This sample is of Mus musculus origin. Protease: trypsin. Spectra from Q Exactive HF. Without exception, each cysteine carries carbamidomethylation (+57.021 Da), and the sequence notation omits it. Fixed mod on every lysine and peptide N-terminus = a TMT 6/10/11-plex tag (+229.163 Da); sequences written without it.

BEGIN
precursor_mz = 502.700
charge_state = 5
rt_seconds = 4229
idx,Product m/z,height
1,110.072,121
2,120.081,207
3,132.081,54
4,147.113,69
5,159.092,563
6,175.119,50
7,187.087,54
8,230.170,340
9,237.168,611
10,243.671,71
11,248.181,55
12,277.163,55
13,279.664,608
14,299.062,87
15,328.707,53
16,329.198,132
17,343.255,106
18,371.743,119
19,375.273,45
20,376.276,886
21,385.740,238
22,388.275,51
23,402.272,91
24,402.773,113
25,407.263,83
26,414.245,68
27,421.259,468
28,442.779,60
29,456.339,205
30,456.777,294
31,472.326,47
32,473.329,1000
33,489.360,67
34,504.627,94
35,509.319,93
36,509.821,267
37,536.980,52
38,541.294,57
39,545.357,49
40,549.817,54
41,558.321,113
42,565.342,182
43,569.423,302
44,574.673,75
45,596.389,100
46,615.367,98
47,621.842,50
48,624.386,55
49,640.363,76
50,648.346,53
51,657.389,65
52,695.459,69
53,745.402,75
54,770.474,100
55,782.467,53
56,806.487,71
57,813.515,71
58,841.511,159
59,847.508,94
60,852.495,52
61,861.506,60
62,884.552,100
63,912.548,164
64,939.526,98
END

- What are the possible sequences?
  RGDVLAAWSGIRPLVTDPK
Confidence: 99%

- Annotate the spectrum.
  immonium W 159.09 | cleaved tag 230.17 | y2++ 237.17 | b3++ 279.66 | b4++ 329.20 | y1 376.28 | b5++ 385.74 | y17^5 414.25 | b6++ 421.26 | b7++ 456.78 | y2 473.33 | b12+++ 504.63 | b13+++ 536.98 | b3-NH3 541.29 | b8++ 549.82 | b3 558.32 | b14+++ 574.67 | b10++ 621.84 | b4-NH3 640.36 | b4 657.39 | b5 770.47 | a6 813.52 | b6 841.51 | b14-H2O++ 852.50 | b14++ 861.51 | a7 884.55 | b7 912.55